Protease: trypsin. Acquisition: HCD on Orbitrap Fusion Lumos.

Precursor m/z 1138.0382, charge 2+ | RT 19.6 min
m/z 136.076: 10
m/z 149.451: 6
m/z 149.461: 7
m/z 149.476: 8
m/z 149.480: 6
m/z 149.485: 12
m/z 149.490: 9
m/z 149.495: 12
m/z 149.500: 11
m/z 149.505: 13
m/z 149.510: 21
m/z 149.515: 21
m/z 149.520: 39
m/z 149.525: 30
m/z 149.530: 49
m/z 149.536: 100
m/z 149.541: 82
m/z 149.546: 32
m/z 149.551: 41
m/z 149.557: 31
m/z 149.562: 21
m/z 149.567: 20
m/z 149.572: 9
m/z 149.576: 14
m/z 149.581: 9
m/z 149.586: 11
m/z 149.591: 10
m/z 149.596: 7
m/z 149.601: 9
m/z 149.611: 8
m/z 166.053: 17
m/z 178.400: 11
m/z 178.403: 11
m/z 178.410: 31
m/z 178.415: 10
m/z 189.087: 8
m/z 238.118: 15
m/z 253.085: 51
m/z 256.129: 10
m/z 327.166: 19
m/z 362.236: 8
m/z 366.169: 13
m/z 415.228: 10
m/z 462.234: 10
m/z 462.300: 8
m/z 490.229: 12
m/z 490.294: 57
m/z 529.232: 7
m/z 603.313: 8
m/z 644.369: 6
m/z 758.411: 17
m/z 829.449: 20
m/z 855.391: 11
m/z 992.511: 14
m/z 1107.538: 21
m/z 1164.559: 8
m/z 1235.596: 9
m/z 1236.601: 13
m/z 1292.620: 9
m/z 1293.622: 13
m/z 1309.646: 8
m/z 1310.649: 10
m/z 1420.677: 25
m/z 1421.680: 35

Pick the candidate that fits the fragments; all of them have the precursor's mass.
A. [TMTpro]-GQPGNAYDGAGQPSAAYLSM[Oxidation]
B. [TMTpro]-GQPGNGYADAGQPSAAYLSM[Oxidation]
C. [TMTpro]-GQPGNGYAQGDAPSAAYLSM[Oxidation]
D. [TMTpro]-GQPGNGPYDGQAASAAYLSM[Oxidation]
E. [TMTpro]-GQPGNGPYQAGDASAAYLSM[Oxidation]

Candidate A. Matched ions (b and y): 16 for A, 13 for B, 10 for C, 8 for D and 8 for E.

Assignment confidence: 99%
Fragment annotation:
166.053 → y1
253.085 → y2
366.169 → y3
529.232 → y4
855.391 → y8
362.236 → b1
490.294 → b2
644.369 → b4
758.411 → b5
829.449 → b6
992.511 → b7
1107.538 → b8
1164.559 → b9
1235.596 → b10
1292.620 → b11
1420.677 → b12
189.087 → y2-CH4SO
462.300 → a2
238.118 → PSA-H2O internal
256.129 → PSA internal
327.166 → PSAA internal
490.229 → PSAAY internal
603.313 → PSAAYL internal
136.076 → immonium Y
1236.601 → b10 13C
1293.622 → b11 13C
1421.680 → b12 13C